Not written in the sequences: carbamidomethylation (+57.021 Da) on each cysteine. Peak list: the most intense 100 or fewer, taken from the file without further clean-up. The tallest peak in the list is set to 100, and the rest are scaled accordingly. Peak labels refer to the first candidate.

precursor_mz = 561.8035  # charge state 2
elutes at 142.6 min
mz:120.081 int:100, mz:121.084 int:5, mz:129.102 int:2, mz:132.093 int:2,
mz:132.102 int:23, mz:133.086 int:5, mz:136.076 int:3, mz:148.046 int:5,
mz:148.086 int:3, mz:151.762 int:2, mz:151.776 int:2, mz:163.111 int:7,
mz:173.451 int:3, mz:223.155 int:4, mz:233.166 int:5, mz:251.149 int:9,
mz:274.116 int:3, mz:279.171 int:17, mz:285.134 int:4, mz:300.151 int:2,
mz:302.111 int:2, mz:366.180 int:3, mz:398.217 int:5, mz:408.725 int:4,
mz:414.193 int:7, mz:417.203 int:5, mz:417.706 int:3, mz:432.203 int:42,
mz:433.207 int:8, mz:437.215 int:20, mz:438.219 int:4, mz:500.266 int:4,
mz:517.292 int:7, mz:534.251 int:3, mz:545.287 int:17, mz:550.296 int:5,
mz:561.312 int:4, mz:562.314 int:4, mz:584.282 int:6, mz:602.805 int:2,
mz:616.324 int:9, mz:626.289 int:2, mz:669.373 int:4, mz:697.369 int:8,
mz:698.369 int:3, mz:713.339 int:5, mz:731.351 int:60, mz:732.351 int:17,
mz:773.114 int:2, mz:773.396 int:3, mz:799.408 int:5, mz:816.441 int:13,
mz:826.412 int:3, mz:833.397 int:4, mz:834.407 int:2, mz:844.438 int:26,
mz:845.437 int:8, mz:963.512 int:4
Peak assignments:
132.10	y(1) +L
279.17	y(2) +F
432.20	b(3) +FFH
545.29	b(4) +L
616.32	b(5) +A
731.35	b(6) +D
366.18	b(6)^2+
844.44	b(7) +L
414.19	b(3)-H2O
713.34	b(6)-H2O
517.29	a(4)
816.44	a(7)
223.16	HL-CO internal
251.15	HL internal
285.13	FH internal
398.22	FHL internal
437.22	HLAD internal
120.08	immonium F
121.08	immonium F isotope
433.21	b(3) isotope
438.22	HLAD internal isotope
732.35	b(6) isotope
845.44	b(7) isotope
First choice: FFHLADLFL, 0.99
Elemental formula: C58H79N11O12 | Mass error: +1.3 ppm | Share of listed intensity explained: 77% | Bond coverage: 6 of 8 | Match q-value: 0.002 | Protein: Nucleolar complex protein 4 homolog (NOC4L, Q9BVI4) | Position in protein: 347-355 | Protein's organism: Homo sapiens | Precursor neutral mass: 1121.592 Da

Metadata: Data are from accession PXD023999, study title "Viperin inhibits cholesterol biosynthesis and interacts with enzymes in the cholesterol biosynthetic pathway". Species sampled: Homo sapiens. Recorded for this sample: strain: HEK293T; material: cells; genotype: 3x-FLAG-viperin overexpression; treatment: anti-FLAG pull-down; extract: anti-FLAG immunoprecipitation. Proteins were subjected to digestion with trypsin. Fragment spectra were generated by HCD and measured on Orbitrap Fusion.